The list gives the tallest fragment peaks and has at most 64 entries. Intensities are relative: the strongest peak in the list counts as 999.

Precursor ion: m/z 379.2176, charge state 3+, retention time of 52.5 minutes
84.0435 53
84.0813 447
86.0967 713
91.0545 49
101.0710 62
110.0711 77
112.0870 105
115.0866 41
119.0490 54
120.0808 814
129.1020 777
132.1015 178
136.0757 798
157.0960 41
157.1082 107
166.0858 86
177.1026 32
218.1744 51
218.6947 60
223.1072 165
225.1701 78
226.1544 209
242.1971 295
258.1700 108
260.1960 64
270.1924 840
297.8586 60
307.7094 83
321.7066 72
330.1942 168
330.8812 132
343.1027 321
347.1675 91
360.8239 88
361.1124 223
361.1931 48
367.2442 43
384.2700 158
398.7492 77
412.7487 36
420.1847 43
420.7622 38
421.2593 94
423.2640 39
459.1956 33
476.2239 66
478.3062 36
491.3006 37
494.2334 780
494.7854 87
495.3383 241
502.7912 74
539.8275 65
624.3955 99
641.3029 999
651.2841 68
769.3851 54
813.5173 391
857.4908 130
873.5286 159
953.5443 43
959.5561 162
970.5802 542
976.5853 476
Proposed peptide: RIPKFGRDF
Conf.: 99%
Elemental formula: C53H82N16O12 | Matched intensity: 46% | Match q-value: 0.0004 | Organism: Homo sapiens | Neutral mass: 1134.631 Da | Residues whose order the peaks leave open: R1-I2, G6-D8
Interpreted peaks: 166.09: y1; 494.23: y4; 641.30: y5; 270.19: b2; 367.24: b3; 495.34: b4; 321.71: b5++; 420.18: y3-NH3; 476.22: y4-H2O; 624.40: b5-H2O; 242.20: a2; 226.15: int PK; 84.08: imm(K-NH3); 86.10: imm(L/I); 112.09: imm(R-NH3); 120.08: imm(F)

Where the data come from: Species: Homo sapiens. Sample conditions: extract: MHC class I immunoprecipitated peptides. The spectra come from peptides that were not subjected to protease digestion. Recorded on orbitrap.